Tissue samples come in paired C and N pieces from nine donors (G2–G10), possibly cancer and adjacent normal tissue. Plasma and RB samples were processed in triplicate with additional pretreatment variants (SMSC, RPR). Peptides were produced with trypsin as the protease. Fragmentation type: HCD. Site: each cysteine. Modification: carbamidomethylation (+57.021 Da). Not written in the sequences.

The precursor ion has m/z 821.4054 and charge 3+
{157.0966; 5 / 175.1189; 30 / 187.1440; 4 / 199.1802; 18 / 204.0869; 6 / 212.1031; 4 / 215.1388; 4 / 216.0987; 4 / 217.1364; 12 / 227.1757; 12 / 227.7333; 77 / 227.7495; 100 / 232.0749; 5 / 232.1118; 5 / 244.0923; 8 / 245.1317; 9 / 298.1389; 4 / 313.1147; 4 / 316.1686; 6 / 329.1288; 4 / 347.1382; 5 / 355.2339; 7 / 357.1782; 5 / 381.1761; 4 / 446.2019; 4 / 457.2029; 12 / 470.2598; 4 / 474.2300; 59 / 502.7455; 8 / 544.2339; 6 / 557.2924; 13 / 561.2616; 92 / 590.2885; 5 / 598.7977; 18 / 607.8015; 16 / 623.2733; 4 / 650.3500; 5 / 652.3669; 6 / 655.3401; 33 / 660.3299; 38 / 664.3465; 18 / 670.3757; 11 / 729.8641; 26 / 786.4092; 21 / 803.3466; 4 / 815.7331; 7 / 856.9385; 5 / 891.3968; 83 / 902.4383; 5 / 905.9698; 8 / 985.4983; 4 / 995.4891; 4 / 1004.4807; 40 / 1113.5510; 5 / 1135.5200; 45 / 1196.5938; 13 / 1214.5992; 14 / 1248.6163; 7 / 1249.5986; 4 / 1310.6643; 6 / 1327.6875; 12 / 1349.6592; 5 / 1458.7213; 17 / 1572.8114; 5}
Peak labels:
m/z 175.1189: y1
m/z 187.1440: internal TI-CO
m/z 199.1802: a2
m/z 215.1388: internal TI
m/z 216.0987: internal SQ
m/z 217.1364: internal IM-CO
m/z 227.1757: b2
m/z 232.0749: internal AC
m/z 244.0923: internal QD
m/z 245.1317: internal IM
m/z 316.1686: internal MIA
m/z 329.1288: internal CVS-H2O
m/z 347.1382: internal CVS
m/z 355.2339: b3
m/z 357.1782: internal LQD
m/z 446.2019: y8^2
m/z 457.2029: y4-NH3
m/z 470.2598: b4
m/z 474.2300: y4
m/z 502.7455: y9^2
m/z 544.2339: y5-NH3
m/z 557.2924: b5
m/z 561.2616: y5
m/z 652.3669: b6-H2O
m/z 660.3299: y6
m/z 670.3757: b6
m/z 815.7331: p-NH3^3
m/z 891.3968: y8
m/z 985.4983: b10
m/z 1004.4807: y9
m/z 1113.5510: b11
m/z 1135.5200: y10
m/z 1196.5938: b12-H2O
m/z 1214.5992: b12
m/z 1248.6163: y11
m/z 1310.6643: b13-NH3
m/z 1327.6875: b13
m/z 1349.6592: y12
m/z 1458.7213: b14
Candidate: LLQDSLGGNSQTIMIACVSPSDR (prob. 0.99)
Chemical formula: C101H172N30O37S2 | Calculated monoisotopic mass: 2461.1941 Da | Error: +0.1 ppm | Intensity explained: 62% | Cleavages seen: 15 of 22 | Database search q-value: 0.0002 | Residues the ladder does not order: G7-S10, A16-C17, P20-D22